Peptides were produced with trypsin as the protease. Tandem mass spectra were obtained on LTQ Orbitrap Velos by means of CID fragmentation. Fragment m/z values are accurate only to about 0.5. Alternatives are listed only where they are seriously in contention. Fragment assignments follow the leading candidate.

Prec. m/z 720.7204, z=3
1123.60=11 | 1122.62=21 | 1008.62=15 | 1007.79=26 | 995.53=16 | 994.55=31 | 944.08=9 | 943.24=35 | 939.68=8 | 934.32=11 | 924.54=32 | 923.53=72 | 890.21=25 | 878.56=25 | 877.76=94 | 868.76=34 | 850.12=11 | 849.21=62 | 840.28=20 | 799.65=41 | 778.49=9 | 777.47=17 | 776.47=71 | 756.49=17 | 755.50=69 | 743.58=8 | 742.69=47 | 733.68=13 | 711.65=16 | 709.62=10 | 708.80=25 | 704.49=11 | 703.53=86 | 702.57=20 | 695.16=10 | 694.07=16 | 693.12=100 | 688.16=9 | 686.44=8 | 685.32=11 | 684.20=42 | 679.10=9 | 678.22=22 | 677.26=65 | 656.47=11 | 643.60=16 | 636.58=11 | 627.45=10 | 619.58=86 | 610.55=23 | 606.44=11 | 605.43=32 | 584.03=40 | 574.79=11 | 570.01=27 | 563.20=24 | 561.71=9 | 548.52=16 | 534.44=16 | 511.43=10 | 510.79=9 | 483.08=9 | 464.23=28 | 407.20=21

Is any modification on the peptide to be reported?
The answer is no.

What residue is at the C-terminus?
It is lysine (K).

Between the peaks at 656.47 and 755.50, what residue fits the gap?
The spacing comes out at 99.03. That corresponds to valine (V), residue mass 99.07.

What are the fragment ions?
407.20 = y3, 464.23 = y4, 563.20 = y5, 677.26 = y6, 776.47 = y7, 923.53 = y8, 994.55 = y9, 1122.62 = y11, 703.53 = y14^2, 656.47 = b6, 755.50 = b7, 548.52 = b11^2, 584.03 = b12^2, 619.58 = b13^2, 693.12 = b14^2, 742.69 = b15^2, 799.65 = b16^2, 849.21 = b17^2, 877.76 = b18^2, 943.24 = b19^2, 1007.79 = b20^2, 610.55 = b13-H2O^2, 678.22 = y6 13C, 756.49 = b7 13C, 777.47 = y7 13C, 995.53 = y9 13C, 1123.60 = y11 13C

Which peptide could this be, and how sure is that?
  GRVETIVPSVGAAFVNVGMEK, 0.99

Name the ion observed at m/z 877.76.
The peak at m/z 877.76 comes from b18^2, that is, the first 18 residues (GRVETIVPSVGAAFVNVG), charge 2+.

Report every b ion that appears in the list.
b6, b7, b11, b12, b13, b14, b15, b16, b17, b18, b19 and b20.

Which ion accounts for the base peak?
The peak at m/z 693.12 is the ion b14^2, which here means the first 14 residues (GRVETIVPSVGAAF), charge 2+.

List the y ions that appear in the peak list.
y3, y4, y5, y6, y7, y8, y9, y11 and y14.